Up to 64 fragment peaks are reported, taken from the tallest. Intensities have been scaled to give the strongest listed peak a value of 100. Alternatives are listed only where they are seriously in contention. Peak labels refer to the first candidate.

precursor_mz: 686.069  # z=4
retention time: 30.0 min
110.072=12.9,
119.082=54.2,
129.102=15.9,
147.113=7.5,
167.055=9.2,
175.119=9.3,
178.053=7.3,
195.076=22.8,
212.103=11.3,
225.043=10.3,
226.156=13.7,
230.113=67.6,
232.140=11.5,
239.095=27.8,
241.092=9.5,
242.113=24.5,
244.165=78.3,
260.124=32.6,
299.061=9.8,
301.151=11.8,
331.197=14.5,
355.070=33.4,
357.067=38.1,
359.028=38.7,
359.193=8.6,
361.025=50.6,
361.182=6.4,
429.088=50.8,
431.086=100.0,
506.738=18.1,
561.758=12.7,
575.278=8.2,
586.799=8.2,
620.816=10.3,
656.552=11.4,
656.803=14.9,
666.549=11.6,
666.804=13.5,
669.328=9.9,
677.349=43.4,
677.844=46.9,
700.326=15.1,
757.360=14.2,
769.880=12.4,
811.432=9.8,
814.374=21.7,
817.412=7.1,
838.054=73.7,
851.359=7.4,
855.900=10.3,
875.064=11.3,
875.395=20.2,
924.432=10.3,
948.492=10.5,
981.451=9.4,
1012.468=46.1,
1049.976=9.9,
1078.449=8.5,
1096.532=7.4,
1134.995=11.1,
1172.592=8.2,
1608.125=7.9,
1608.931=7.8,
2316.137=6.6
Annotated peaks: y1 at 147.113, y2 at 244.165, y7 at 811.432, y8 at 948.492, y10 at 1172.592, y10++ at 586.799, y13++ at 769.880, y15++ at 855.900, y16++ at 924.432, y17++ at 981.451, y18++ at 1049.976, y18+++ at 700.326, y22+++ at 814.374, y23+++ at 838.054, b2 at 230.113, b3 at 301.151, y1-H2O at 129.102, y2-H2O at 226.156, b2-H2O at 212.103, imm(H) at 110.072
Proposed peptide: TQAGDAVHNHGDTQHSHHFYSGLPK
Confidence: confident, 99%
Molecular formula: C118H169N39O38
Share of listed intensity explained: 31%
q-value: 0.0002
Neutral mass: 2740.247 Da
Residues whose order the peaks leave open: T1-Q2, G4-V7, G11-D12, T13-H15, S16-H17, F19-L23

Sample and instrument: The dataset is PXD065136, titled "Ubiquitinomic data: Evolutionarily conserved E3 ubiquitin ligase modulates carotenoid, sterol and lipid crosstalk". Species of origin: Phaffia rhodozyma. Recorded for this sample: strain: CBS 6938; genotype: wild type; material: cells; time: 12 h culture; extract: K-ε-GG ubiquitin remnant peptide enrichment. Digestion enzyme: trypsin. These are HCD spectra acquired on Q Exactive HF-X.